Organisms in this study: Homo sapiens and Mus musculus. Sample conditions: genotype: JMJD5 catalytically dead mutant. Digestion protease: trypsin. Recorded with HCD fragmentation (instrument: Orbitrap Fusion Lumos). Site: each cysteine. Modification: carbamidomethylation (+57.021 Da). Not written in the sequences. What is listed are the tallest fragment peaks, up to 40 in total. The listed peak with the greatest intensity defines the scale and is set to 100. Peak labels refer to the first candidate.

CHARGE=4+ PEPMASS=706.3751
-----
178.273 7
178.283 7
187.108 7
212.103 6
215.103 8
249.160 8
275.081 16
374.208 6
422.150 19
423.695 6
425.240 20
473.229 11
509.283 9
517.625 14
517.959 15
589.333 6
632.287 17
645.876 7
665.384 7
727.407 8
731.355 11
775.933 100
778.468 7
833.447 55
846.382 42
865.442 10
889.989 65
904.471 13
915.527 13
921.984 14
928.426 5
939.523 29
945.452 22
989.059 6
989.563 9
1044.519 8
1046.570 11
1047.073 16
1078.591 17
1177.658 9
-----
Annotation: 509.283 (y4); 665.384 (y5 +R); 778.468 (y6 +L); 915.527 (y7 +H); 1078.591 (y8 +Y); 1177.658 (y9 +V); 589.333 (y9^2); 645.876 (y10^2 +L); 727.407 (y11^2 +Y); 775.933 (y12^2 +P); 517.625 (y12^3); 833.447 (y13^2 +D); 889.989 (y14^2 +I); 939.523 (y15^2 +V); 989.059 (y16^2 +V); 1046.570 (y17^2 +D); 275.081 (b2 +NC); 422.150 (b3 +F); 632.287 (b5 +PL); 731.355 (b6 +V); 846.382 (b7 +D); 945.452 (b8 +V); 1044.519 (b9 +V); 928.426 (b8-NH3); 187.108 (VD-CO internal); 215.103 (VD internal); 374.208 (PYL internal); 425.240 (PLVD internal); 517.959 (y12^3 M+1); 989.563 (y16^2 M+1); 1047.073 (y17^2 M+1)
Ranking: {"NCFPLVDVVIDPYLVYHLRPHQK": "almost certain"}
Molecular formula: C132H200N34O33S | Theoretical neutral mass: 2821.4738 Da | Precursor error: -0.9 ppm | Bond coverage: 17 of 22 | From protein: DNA repair and recombination protein RAD54B (RAD54B, Q9Y620) | Protein positions: 279-301 | Measured neutral mass: 2821.471 Da